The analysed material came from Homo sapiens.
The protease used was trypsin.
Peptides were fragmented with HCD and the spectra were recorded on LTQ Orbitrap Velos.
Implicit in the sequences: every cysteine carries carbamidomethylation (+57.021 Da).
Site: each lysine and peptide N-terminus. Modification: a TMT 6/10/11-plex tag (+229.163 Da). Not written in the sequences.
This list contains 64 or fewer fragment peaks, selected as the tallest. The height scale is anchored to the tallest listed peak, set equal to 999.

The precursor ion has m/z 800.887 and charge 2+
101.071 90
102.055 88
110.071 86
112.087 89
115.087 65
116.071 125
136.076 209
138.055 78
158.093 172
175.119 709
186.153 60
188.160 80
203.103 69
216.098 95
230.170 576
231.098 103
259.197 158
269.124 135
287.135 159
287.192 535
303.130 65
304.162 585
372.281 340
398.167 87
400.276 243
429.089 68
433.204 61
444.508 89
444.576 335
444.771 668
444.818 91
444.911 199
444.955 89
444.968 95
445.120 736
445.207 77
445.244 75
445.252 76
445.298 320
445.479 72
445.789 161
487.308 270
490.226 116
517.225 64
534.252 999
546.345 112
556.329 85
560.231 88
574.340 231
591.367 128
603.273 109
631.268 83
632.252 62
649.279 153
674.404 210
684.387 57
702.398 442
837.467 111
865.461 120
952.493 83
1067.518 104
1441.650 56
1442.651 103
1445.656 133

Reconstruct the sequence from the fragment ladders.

In neutral form, the 2+ precursor at m/z 800.887 has a mass of 1599.759 Da.

In the y series, reading runs from the C-terminus and begins at water plus a proton (19.018):
y1 175.119: +156.101 = R
y2 304.162: +129.043 = E
y3 433.204: +129.042 = E
y4 534.252: +101.048 = T
y5 649.279: +115.027 = a mass that would fit D
Last y ion to whole peptide (MH+): 951.49 = residues not identified by this step

b ladder, starting at 1.007 for a proton, read from the N-terminus:
b1 287.192: +286.185 = G with the terminal +229.16
b2 400.276: +113.084 = L/I
b3 487.308: +87.032 = S
b4 574.340: +87.032 = S
b5 702.398: +128.058 = Q
b6 865.461: +163.063 = Y
b7 952.493: +87.032 = S
b8 1067.518: +115.025 = a mass that would fit D

What the steps support is GLSSQYS{115.025}TEER; they leave the rest open. L is written for L/I.

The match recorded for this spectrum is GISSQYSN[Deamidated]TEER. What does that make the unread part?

N[Deamidated] accounts for the 115.025 gap (calc. 115.027).
The peptide's calculated mass is 1599.758 Da.

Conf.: near certain
Identified fragments:
175.119,y1 +R
304.162,y2 +E
433.204,y3 +E
534.252,y4 +T
649.279,y5 +N[Deamidated]
287.192,b1 +G
400.276,b2 +I
487.308,b3 +S
574.340,b4 +S
702.398,b5 +Q
865.461,b6 +Y
952.493,b7 +S
1067.518,b8 +N[Deamidated]
158.093,y1-NH3
287.135,y2-NH3
517.225,y4-NH3
631.268,y5-H2O
632.252,y5-NH3
556.329,b4-H2O
684.387,b5-H2O
259.197,a1
372.281,a2
546.345,a4
674.404,a5
837.467,a6
203.103,int TE-CO
216.098,int SQ
231.098,int TE
303.130,int SSQ
101.071,imm. Q
102.055,imm. E
112.087,imm. R-NH3
136.076,imm. Y
230.170,tag ion